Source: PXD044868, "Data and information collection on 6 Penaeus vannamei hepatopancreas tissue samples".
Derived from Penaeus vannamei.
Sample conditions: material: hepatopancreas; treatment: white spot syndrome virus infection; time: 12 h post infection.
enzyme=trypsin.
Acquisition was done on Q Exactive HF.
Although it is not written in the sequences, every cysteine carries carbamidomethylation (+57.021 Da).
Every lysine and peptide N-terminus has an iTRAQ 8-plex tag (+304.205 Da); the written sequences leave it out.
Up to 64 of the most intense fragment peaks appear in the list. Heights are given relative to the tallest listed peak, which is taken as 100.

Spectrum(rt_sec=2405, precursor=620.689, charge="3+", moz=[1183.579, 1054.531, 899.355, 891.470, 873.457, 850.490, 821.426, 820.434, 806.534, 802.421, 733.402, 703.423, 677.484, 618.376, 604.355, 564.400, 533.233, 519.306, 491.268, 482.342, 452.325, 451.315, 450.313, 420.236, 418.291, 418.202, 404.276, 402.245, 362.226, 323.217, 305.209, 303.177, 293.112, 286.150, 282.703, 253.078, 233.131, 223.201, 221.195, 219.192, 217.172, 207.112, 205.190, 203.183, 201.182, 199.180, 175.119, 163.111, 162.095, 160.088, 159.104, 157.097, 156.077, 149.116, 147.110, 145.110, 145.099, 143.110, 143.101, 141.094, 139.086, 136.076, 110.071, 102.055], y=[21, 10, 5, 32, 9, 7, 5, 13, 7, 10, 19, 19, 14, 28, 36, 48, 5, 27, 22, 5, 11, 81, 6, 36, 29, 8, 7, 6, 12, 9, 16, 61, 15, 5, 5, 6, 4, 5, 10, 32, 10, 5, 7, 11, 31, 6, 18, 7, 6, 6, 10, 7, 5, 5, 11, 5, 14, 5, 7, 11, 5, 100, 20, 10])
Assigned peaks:
  102.055 imm(E)
  136.076 imm(Y)
  282.703 y2++
  293.112 YE internal
  420.236 b1
  451.315 y1
  519.306 b2
  564.400 y2
  618.376 b3
  677.484 y3
  733.402 b4
  802.421 b5-H2O
  806.534 y4
  820.434 b5
  873.457 b6-H2O
  891.470 b6
  1054.531 b7
  1183.579 b8
Peptide call: DVVN(deam)SAYEIIK [near certain, 99%]
Explained intensity: 47%